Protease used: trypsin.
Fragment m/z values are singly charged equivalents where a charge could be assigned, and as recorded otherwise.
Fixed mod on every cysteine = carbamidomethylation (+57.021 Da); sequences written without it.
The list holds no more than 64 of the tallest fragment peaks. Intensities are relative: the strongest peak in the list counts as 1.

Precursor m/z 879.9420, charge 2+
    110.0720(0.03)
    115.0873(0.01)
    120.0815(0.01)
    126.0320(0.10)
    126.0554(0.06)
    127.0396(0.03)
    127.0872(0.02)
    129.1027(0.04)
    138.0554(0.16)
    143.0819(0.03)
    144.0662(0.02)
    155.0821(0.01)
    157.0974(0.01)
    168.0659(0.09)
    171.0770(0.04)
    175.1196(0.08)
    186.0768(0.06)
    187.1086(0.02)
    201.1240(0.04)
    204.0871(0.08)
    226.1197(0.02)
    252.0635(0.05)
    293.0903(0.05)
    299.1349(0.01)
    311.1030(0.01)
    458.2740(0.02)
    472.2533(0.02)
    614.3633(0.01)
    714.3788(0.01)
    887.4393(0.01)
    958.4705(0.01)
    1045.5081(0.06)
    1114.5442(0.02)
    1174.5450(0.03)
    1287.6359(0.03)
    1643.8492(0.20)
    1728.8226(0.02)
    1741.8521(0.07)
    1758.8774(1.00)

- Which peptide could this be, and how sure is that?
  DISRLESANQINNER, 99%

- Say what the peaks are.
  precursor+ (1758.8774); y14+ (1643.8492); y1+ (175.1196); y9+ (1045.5081); a2+ (201.1240); y10+ (1174.5450); y11+ (1287.6359); b4+ (472.2533); b10+ (1114.5442); y7+ (887.4393); b6+ (714.3788); y8+ (958.4705)

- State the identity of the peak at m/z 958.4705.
  Identity of m/z 958.4705: y8+ - the last 8 residues (ANQINNER), charge 1+.